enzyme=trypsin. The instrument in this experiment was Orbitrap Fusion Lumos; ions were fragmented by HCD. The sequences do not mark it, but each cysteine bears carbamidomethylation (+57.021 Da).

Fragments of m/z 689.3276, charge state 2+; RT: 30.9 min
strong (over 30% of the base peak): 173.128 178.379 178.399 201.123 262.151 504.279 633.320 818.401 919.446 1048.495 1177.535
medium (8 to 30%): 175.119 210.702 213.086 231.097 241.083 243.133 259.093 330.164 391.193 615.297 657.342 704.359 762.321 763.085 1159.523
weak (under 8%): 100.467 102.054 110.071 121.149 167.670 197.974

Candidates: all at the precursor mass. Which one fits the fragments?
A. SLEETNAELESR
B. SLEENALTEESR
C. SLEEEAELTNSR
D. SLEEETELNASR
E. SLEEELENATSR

A, SLEETNAELESR.

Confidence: 99%
Fragment ions:
175.119  y1
262.151  y2
391.193  y3
504.279  y4
633.320  y5
704.359  y6
818.401  y7
919.446  y8
1048.495  y9
1177.535  y10
201.123  b2
330.164  b3
1159.523  y10-18
173.128  a2
213.086  int. ET-18
231.097  int. ET
241.083  int. EE-18
243.133  int. LE
259.093  int. EE
102.054  imm(E)